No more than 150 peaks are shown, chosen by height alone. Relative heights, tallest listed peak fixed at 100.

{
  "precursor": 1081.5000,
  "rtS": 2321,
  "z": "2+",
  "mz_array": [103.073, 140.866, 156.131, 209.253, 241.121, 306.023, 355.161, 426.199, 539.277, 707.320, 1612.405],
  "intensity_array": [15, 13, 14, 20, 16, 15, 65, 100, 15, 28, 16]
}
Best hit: [+26.0157]-VDNALQSGNSQESVTEQDSK (confidence 40%)
Fragment matches:
b2: 241.121
b3: 355.161
b4: 426.199
b5: 539.277
y6: 707.320

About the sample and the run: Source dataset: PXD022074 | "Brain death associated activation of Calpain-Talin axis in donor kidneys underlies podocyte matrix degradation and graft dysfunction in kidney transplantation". Sampled organism(s): Homo sapiens. Conditions of this sample: run type: fraction series; material: kidney cortex biopsy, pooled; fraction: gel slice 19. The protease here was trypsin. Run on Q Exactive HF.